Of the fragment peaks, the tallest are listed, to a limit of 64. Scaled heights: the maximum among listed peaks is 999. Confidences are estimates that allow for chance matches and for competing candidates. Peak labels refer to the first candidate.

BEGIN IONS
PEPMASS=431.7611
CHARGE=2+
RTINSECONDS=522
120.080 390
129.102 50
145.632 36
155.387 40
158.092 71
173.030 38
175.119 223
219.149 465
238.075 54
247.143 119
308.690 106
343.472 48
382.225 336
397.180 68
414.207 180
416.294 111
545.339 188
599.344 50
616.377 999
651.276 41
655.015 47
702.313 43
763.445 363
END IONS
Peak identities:
F immonium 120.080
y(1)-NH3 158.092
y(1) 175.119
a(2) 219.149
b(2) 247.143
y(5)(2+) 308.690
y(6)(2+) 382.225
y(3) 416.294
y(4) 545.339
y(5)-NH3 599.344
y(5) 616.377
y(6) 763.445
Rank 1: VFAEKIR (prob. 0.99)
Modifications: none; Theoretical neutral mass: 861.5072 Da; Error: +0.5 ppm; Matched intensity: 84%; Bonds covered: 5 of 6; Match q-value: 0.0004; Source protein: Aspartyl/glutamyl-tRNA(Asn/Gln) amidotransferase subunit B (gatB, A0A4P9CBZ1); Stretches of unproven order: K5-I6

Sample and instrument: Derived from Eubacterium maltosivorans. Sample details: material: cells; medium: basal medium with 2.5 g/L peptone and 2.5 g/L yeast extract; time: late exponential phase. Enzyme used for proteolysis: trypsin. Fragment spectra were generated by HCD and measured on Orbitrap Exploris 480.